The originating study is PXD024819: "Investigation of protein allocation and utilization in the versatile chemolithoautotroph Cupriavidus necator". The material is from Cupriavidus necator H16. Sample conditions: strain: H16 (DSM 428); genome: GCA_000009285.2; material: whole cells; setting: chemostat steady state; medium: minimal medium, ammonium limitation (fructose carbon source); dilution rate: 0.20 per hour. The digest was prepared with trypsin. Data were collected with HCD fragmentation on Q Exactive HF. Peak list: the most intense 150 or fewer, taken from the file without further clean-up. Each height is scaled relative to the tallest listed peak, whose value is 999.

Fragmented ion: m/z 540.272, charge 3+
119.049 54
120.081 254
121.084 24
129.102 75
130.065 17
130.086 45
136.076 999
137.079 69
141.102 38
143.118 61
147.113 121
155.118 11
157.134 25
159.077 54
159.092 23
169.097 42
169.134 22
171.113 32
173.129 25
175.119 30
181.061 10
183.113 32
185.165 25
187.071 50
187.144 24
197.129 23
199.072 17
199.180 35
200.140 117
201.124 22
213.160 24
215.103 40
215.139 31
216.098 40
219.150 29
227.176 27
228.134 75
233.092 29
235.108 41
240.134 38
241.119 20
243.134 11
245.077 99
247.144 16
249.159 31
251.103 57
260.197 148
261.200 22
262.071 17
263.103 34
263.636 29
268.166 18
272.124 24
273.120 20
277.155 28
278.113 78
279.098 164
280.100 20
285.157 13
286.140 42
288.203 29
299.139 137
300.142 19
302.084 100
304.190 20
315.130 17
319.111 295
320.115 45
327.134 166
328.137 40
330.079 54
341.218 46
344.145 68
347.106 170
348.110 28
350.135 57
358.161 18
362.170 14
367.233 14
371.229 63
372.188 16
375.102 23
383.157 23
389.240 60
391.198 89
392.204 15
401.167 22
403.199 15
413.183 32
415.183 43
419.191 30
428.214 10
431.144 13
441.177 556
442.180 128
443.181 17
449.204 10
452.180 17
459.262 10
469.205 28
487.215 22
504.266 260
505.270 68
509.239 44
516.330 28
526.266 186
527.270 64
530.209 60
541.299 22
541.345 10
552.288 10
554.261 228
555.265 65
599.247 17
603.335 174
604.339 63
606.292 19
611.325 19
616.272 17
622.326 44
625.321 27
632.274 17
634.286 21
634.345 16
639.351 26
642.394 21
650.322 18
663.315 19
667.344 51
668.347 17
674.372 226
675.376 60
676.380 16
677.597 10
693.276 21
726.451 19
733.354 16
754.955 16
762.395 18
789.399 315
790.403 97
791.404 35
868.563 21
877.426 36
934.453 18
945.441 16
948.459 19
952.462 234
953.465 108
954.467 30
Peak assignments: 136.076 -> imm. Y | 441.177 -> b3+ | 789.399 -> y7+ | 504.266 -> y4+ | 952.462 -> y8+ | 554.261 -> b4+ | 674.372 -> y6+ | 526.266 -> a4+ | 603.335 -> y5+ | 327.134 -> b2+ | 279.098 -> internal YD | 260.197 -> y2+ | 299.139 -> a2+ | 442.180 -> b3+ iso1 | 147.113 -> y1+ | 200.140 -> internal NI-CO | 953.465 -> y8+ iso1 | 245.077 -> internal DE | 790.403 -> y7+ iso1 | 391.198 -> internal YNI | 278.113 -> internal YN | 228.134 -> internal NI | 129.102 -> y1-H2O+ | 137.079 -> imm. Y iso1 | 505.270 -> internal IIYD | 344.145 -> internal VDE | 555.265 -> b4+ iso1 | 527.270 -> a4+ iso1 | 604.339 -> y5+ iso1 | 371.229 -> y3-H2O+ | 143.118 -> internal AV-CO | 675.376 -> y6+ iso1 | 389.240 -> y3+ | 251.103 -> internal YD-CO | 350.135 -> internal YDA | 159.077 -> internal DA-CO | 667.344 -> b5+ | 187.071 -> internal DA | 341.218 -> internal NII | 130.086 -> y1-NH3+ | 415.183 -> internal AVDE | 286.140 -> internal DAV | 215.103 -> internal VD | 328.137 -> b2+ iso1 | 199.180 -> internal II-CO | 791.404 -> y7+ iso2 | 171.113 -> internal AV | 413.183 -> a3+ | 215.139 -> internal EI-CO | 249.159 -> internal IY-CO | 954.467 -> y8+ iso2 | 277.155 -> internal IY | 227.176 -> internal II | 639.351 -> a5+ | 261.200 -> y2+ iso1 | 401.167 -> internal DAVD | 280.100 -> internal YD iso1 | 300.142 -> a2+ iso1 | 934.453 -> y8-H2O+ | 358.161 -> internal DEI | 650.322 -> b5-NH3+ | 443.181 -> b3+ iso2 | 668.347 -> b5+ iso1 | 945.441 -> b7+ | 676.380 -> y6+ iso2 | 392.204 -> internal YNI iso1 | 243.134 -> internal EI | 449.204 -> internal YDAV
Likeliest peptide: YYNIIYDAVDEIK - 0.99
Modified residues: none
Cleavages seen: 11 of 12
From protein: Translation initiation factor IF-2 (infB, Q0K9B9)
Taxon: Cupriavidus necator
Stretches of unproven order: none